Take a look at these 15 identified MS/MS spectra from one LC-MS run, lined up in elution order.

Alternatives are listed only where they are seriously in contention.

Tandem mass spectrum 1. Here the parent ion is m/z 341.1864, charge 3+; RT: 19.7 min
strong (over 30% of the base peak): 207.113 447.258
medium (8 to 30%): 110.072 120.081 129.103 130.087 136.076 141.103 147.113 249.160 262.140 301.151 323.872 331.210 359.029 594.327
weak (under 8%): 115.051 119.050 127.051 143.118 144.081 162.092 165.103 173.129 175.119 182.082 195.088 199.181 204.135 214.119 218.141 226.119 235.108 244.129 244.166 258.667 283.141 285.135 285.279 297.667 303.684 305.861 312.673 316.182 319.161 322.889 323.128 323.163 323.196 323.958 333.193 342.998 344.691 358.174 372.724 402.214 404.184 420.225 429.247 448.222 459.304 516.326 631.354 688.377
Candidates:
* YLGDK[GG]GVR | very likely, 90%
Interpreted peaks: 136.076: Imm-Y, 249.160: a2, 331.210: y3, 175.119: y1, 344.691: y5²⁺, 688.377: y5

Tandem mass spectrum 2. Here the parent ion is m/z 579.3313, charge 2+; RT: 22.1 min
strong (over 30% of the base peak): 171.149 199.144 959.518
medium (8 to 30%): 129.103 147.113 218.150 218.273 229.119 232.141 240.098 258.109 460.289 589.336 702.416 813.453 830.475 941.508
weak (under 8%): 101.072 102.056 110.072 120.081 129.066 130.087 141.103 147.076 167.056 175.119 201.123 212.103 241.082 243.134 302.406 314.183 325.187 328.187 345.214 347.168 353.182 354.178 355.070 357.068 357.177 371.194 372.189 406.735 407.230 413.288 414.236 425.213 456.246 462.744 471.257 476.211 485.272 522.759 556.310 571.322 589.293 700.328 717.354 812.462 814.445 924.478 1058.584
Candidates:
* VVEQLEK[GG]AK | near certain, 99%
Interpreted peaks: 171.149: a2, 199.144: b2, 959.518: y7, 702.416: y5, 460.289: y3, 589.336: y4, 240.098: EQ-H2O internal, 830.475: y6, 129.103: y1-H2O, 147.113: y1, 218.150: y2, 813.453: y6-NH3, 229.119: VE internal, 941.508: y7-H2O, 258.109: EQ internal, 353.182: EQL-H2O internal, 571.322: y4-H2O, 314.183: K[GG]A internal, 201.123: y2-NH3, 328.187: b3, 357.177: VEQ internal, 471.257: y7-H2O²⁺, 812.462: y6-H2O, 372.189: EK[GG] internal, 1058.584: y8, 556.310: LEK[GG]A internal, 130.087: y1-NH3, 406.735: y6-H2O²⁺, 102.056: Imm-E, 485.272: LEK[GG] internal, 101.072: Imm-Q, 354.178: EK[GG]-H2O internal, 243.134: LE internal, 371.194: EQL internal, 407.230: y6-NH3²⁺, 456.246: b4

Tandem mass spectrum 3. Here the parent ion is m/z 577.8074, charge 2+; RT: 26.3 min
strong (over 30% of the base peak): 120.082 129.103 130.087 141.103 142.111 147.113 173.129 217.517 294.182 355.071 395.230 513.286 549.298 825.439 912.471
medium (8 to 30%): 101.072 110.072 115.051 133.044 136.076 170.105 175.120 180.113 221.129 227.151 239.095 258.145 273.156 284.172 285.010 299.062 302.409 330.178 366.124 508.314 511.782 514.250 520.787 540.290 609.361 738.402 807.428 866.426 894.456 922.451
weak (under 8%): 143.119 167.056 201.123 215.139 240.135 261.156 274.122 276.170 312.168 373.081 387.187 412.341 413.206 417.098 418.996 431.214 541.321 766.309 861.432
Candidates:
* K[GG]SSETLTFK | near certain, 99%
Interpreted peaks: 129.103: y1-H2O, 147.113: y1, 825.439: y7, 912.471: y8, 395.230: y3, 130.087: y1-NH3, 294.182: y2, 120.082: Imm-F, 609.361: y5, 508.314: y4, 894.456: y8-H2O, 807.428: y7-H2O, 738.402: y6, 330.178: b2, 276.170: y2-H2O, 312.168: b2-H2O, 431.214: SETL internal, 861.432: b7

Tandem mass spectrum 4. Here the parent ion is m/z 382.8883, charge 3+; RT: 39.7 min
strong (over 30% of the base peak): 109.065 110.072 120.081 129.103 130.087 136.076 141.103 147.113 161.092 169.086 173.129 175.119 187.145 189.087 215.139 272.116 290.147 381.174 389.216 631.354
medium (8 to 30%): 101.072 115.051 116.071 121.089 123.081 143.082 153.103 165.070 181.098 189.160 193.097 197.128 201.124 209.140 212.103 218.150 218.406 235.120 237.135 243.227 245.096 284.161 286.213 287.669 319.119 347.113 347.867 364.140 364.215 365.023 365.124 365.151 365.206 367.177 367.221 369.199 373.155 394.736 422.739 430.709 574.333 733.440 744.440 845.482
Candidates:
* TSLTLK[GG]VDR | near certain, 99%
Interpreted peaks: 389.216: y3, 175.119: y1, 161.092: a2, 189.087: b2, 290.147: y2, 631.354: y4, 284.161: b3-H2O, 744.440: y5, 845.482: y6

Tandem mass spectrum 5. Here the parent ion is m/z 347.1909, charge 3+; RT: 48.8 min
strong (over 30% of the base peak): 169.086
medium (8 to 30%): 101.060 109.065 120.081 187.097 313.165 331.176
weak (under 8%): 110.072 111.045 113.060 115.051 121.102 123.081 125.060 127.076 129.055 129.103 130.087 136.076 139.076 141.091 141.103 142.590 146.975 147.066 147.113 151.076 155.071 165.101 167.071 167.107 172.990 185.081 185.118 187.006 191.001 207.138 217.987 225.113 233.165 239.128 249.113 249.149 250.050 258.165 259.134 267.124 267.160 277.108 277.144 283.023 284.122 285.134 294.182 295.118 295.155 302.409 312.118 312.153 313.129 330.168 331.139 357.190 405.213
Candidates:
* NK[GG]FLEFK | very likely, 85%
Interpreted peaks: 120.081: Imm-F, 129.103: y1-H2O, 147.113: y1, 294.182: y2, 130.087: y1-NH3, 405.213: y3-H2O, 357.190: b2

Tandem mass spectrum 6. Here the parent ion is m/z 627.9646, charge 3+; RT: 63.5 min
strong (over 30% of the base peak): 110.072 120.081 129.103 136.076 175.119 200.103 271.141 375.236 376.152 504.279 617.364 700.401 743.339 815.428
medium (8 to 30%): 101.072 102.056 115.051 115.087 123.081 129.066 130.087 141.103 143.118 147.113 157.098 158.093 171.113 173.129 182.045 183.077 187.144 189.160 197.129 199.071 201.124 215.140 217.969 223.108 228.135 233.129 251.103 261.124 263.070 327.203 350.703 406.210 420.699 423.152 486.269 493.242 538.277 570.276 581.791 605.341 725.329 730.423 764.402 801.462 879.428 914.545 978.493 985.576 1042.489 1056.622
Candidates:
* YK[GG]SYSPYDM[Oxidation]LESIR | near certain, 99%
Interpreted peaks: 136.076: Imm-Y, 504.279: y4, 175.119: y1, 617.364: y5, 376.152: PYD internal, 375.236: y3, 743.339: b5, 815.428: y7-CH4SO, 700.401: y6-CH4SO, 879.428: y7, 725.329: b5-H2O, 406.210: b2, 570.276: y9²⁺, 764.402: y6, 102.056: Imm-E, 493.242: b3, 538.277: y9-CH4SO²⁺, 158.093: y1-NH3, 486.269: y4-H2O, 978.493: y8-CH4SO, 420.699: b6²⁺, 1042.489: y8

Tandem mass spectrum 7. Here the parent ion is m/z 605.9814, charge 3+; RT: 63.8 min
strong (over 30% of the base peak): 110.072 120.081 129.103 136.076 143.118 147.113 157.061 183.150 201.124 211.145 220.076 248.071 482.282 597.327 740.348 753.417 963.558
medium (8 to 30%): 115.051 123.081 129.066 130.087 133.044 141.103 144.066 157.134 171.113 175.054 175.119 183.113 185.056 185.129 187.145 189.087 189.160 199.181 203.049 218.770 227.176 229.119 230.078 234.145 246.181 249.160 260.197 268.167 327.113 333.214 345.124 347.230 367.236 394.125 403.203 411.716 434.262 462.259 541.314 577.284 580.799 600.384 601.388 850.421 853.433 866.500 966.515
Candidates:
* DNGK[GG]HALIIYDDLSK | near certain, 99%
Interpreted peaks: 740.348: y6, 129.103: y1-H2O, 110.072: Imm-H, 136.076: Imm-Y, 147.113: y1, 853.433: y7, 234.145: y2, 130.087: y1-NH3, 577.284: y5, 850.421: b7, 394.125: YDD internal, 347.230: y3, 462.259: y4, 966.515: y8, 230.078: b2

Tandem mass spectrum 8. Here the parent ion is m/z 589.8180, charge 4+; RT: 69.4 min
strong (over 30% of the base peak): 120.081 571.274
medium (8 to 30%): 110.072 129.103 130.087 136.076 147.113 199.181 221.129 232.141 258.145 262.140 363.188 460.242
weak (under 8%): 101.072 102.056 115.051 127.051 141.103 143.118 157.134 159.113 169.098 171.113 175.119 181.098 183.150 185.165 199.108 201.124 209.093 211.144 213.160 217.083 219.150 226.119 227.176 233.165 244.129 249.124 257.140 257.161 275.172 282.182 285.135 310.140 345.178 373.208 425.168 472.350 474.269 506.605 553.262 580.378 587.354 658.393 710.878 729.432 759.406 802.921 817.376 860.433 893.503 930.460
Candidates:
* LPALK[GG]DSPTQEREELFIQK | very likely, 90%
Interpreted peaks: 120.081: Imm-F, 129.103: y1-H2O, 147.113: y1, 130.087: y1-NH3, 258.145: y2-NH3, 101.072: Imm-Q, 183.150: a2, 759.406: y12²⁺, 506.605: y12³⁺, 710.878: y11²⁺, 282.182: b3, 211.144: b2, 102.056: Imm-E, 860.433: y14²⁺, 275.172: y2, 802.921: y13²⁺, 257.161: y2-H2O

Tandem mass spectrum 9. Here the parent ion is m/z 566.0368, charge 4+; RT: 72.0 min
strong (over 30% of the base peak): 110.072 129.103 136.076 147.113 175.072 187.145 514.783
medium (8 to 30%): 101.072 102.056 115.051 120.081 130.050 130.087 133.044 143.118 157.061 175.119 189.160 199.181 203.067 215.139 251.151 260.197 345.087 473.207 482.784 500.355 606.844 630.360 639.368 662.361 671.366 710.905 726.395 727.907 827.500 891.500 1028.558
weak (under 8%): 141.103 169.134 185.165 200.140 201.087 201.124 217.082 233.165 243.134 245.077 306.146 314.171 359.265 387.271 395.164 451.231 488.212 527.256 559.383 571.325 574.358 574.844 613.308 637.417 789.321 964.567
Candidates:
* DSC[Carbamidomethyl]K[GG]TTIEAIHGLM[Oxidation]SQVIK | near certain, 99%
Interpreted peaks: 110.072: Imm-H, 175.072: a2, 129.103: y1-H2O, 147.113: y1, 514.783: y9²⁺, 130.087: y1-NH3, 671.366: y12²⁺, 203.067: b2, 891.500: y8, 101.072: Imm-Q, 260.197: y2, 827.500: y8-CH4SO, 133.044: Imm-C(cam), 482.784: y9-CH4SO²⁺, 727.907: y13²⁺, 606.844: y11²⁺, 662.361: y12-H2O²⁺, 102.056: Imm-E, 345.087: b3-H2O, 1028.558: y9, 639.368: y12-CH4SO²⁺, 314.171: IEA internal, 789.321: b6-H2O, 571.325: y10²⁺, 574.844: y11-CH4SO²⁺, 451.231: EAIH internal, 574.358: y5, 964.567: y9-CH4SO, 359.265: y3, 395.164: b6-H2O²⁺

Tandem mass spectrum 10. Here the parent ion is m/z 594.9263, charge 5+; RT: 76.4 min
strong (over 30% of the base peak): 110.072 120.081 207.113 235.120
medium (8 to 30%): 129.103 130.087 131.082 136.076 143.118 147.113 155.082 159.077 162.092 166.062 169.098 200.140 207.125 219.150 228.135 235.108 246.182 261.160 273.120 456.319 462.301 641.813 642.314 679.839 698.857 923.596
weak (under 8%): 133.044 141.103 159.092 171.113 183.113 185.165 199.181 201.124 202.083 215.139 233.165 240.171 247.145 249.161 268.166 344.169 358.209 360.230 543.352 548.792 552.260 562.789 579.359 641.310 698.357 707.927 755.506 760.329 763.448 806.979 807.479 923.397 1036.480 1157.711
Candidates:
* FSPHM[Oxidation]VAPAHPGLPTSGIPHPAIVSPIVK | very likely, 90%
Interpreted peaks: 120.081: Imm-F, 110.072: Imm-H, 235.120: PH internal, 207.113: a2, 923.596: y9, 147.113: y1, 129.103: y1-H2O, 207.125: PH-CO internal, 130.087: y1-NH3, 155.082: PG internal, 246.182: y2, 235.108: b2, 679.839: b13²⁺, 462.301: y9²⁺, 169.098: AP internal, 456.319: y4, 143.118: VA-CO internal, 579.359: y11²⁺, 268.166: VAP internal, 171.113: VA internal, 141.103: AP-CO internal, 543.352: y5, 1157.711: y11, 807.479: y16²⁺+i, 707.927: y14²⁺, 755.506: y7, 806.979: y16²⁺, 552.260: b5-CH4SO

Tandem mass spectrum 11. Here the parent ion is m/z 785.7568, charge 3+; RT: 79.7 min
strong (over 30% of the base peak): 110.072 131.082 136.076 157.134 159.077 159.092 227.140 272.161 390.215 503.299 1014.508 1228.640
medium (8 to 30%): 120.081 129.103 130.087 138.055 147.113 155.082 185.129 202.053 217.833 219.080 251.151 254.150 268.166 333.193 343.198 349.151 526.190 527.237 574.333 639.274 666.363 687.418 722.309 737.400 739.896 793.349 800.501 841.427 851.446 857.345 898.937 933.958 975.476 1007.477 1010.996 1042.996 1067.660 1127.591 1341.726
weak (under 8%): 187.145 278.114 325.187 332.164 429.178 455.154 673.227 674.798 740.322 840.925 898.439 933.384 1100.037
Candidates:
* SDM[Oxidation]M[Oxidation]SHLVK[GG]IPGIIIAASAVR | very likely, 90%
Interpreted peaks: 503.299: y5, 110.072: Imm-H, 1067.660: y11, 687.418: y7, 800.501: y8, 574.333: y6, 933.384: b8
Another precursor seems to contribute: SALAM[Oxidation]ADSDHLTIYNAYLGWK, charge 3, m/z 786.05; its peaks: 147.113: y1, 159.077: b2, 272.161: b3, 333.193: y2, 343.198: b4, 390.215: y3, 666.363: y5, 737.400: y6, 851.446: y7, 1014.508: y8, 1127.591: y9, 1228.640: y10, 1341.726: y11

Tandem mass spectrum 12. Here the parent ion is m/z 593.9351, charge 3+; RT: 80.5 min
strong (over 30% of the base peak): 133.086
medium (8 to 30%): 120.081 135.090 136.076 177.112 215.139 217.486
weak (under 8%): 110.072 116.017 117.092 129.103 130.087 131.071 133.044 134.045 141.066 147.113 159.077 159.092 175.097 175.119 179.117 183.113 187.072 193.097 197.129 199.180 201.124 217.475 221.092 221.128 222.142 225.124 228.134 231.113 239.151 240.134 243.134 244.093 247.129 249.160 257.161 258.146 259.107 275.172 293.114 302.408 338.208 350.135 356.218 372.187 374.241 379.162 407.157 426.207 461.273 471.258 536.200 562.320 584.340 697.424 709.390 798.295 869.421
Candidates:
* DAGYEFDIC[Carbamidomethyl]FTSVQK | near certain, 99%
Interpreted peaks: 120.081: Imm-F, 136.076: Imm-Y, 159.077: a2, 133.044: Imm-C(cam), 709.390: y6, 187.072: b2, 562.320: y5, 244.093: b3, 258.146: y2-NH3, 461.273: y4, 129.103: y1-H2O, 257.161: y2-H2O, 869.421: y7, 275.172: y2, 379.162: a4, 147.113: y1, 407.157: b4, 798.295: b7, 134.045: Imm-C(cam)+i, 350.135: GYE internal, 130.087: y1-NH3, 536.200: b5, 426.207: y7-H2O²⁺, 374.241: y3

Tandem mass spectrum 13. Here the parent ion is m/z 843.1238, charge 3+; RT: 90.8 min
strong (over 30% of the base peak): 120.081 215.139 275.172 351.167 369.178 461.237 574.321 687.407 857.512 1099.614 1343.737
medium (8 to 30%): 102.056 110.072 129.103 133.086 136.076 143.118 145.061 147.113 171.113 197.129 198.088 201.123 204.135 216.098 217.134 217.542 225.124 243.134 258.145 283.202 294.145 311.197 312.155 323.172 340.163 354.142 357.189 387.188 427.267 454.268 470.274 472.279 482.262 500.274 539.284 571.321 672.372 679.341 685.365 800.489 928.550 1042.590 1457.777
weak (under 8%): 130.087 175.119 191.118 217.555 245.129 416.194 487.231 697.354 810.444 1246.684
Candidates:
* ELSGLGSALK[GG]NPFGNAGLLLGEAGK | near certain, 99%
Interpreted peaks: 215.139: a2, 461.237: y5, 1343.737: y14, 857.512: y9, 1099.614: y12, 369.178: b4-H2O, 275.172: y3, 574.321: y6, 687.407: y7, 120.081: Imm-F, 243.134: b2, 387.188: b4, 204.135: y2, 672.372: y14²⁺, 217.134: PF-CO internal, 225.124: b2-H2O, 129.103: y1-H2O, 312.155: b3-H2O, 928.550: y10, 1457.777: y15, 472.279: a5, 357.189: K[GG]N internal, 258.145: y3-NH3, 482.262: b5-H2O, 147.113: y1, 470.274: LK[GG]N internal, 539.284: b6-H2O, 1042.590: y11, 171.113: GL internal, 102.056: a1, 198.088: GSA-H2O internal, 800.489: y8, 143.118: GL-CO internal, 500.274: b5, 216.098: GSA internal, 201.123: LS internal, 427.267: ALK[GG] internal, 145.061: SG internal, 416.194: NPFG internal, 1246.684: y13, 130.087: y1-NH3, 245.129: PF internal, 810.444: b9-H2O, 697.354: b8-H2O, 487.231: PFGNA internal

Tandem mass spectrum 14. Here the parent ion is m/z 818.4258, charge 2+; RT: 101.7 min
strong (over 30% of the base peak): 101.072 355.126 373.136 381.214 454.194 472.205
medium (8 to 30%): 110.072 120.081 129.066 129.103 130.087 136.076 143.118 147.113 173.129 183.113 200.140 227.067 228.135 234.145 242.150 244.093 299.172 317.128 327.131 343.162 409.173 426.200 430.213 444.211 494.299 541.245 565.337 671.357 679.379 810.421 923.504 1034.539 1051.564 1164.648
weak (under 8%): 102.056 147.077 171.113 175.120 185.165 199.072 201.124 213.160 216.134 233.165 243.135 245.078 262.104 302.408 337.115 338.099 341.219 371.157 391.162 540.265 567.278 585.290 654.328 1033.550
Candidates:
* EDQVIQLMNAIFSK | near certain, 99%
Interpreted peaks: 355.126: b3-H2O, 373.136: b3, 101.072: Imm-Q, 381.214: y3, 472.205: b4, 454.194: b4-H2O, 244.093: DQ internal, 234.145: y2, 810.421: y7, 1051.564: y9, 227.067: b2-H2O, 1164.648: y10, 120.081: Imm-F, 923.504: y8, 494.299: y4, 679.379: y6, 147.113: y1, 1034.539: y9-NH3, 129.103: y1-H2O, 242.150: IQ internal, 444.211: a4, 565.337: y5, 228.135: QV internal, 430.213: LMNA internal, 130.087: y1-NH3, 200.140: QV-CO internal, 343.162: DQV internal, 299.172: NAI internal, 317.128: MNA internal, 185.165: VI-CO internal, 585.290: b5, 341.219: QVI internal, 567.278: b5-H2O, 1033.550: y9-H2O, 216.134: y2-H2O, 245.078: b2, 102.056: a1, 213.160: VI internal

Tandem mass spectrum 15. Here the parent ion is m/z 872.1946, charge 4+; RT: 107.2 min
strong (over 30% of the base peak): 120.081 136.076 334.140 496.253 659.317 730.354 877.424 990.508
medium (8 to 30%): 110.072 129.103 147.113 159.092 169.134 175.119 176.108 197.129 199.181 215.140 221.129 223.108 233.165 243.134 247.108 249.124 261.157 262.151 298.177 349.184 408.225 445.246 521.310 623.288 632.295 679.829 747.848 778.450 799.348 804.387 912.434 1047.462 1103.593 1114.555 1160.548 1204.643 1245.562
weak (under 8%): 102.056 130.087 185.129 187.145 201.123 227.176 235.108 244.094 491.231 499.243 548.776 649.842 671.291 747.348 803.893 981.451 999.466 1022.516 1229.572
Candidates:
* K[GG]PPTFGDASVIALELLNSGYEFDEGSIIFNK | very likely, 90%
Interpreted peaks: 136.076: Imm-Y, 120.081: Imm-F, 408.225: y3, 261.157: y2, 129.103: y1-H2O, 521.310: y4, 147.113: y1, 778.450: y7, 445.246: y8-H2O²⁺, 1114.555: b10, 499.243: b9-H2O²⁺, 1022.516: y9, 130.087: y1-NH3, 102.056: Imm-E, 244.094: GDA internal, 649.842: b12²⁺, 548.776: b10-H2O²⁺
Another precursor seems to contribute: FTPVTEEDQISYTLLFAYFSSR, charge 3, m/z 872.09; its peaks: 175.119: y1, 249.124: b2, 262.151: y2, 349.184: y3, 496.253: y4, 659.317: y5, 730.354: y6, 877.424: y7, 990.508: y8, 1047.462: b9, 1103.593: y9, 1160.548: b10, 1204.643: y10

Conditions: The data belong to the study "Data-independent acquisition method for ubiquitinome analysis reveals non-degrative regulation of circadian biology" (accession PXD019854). Source organism: Homo sapiens. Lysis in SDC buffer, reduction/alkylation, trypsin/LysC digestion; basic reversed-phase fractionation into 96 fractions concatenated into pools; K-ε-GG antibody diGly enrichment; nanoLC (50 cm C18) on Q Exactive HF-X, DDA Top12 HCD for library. Sample details: strain: U2OS; material: cells; treatment: MG132 (proteasome inhibitor); dose: 10 µM; time: 4 h; medium: DMEM with 10% fetal bovine serum; extract: diGly (K-ε-GG) antibody enrichment; fraction: pool P1. Proteolytic enzyme: trypsin. The fragmentation method was HCD.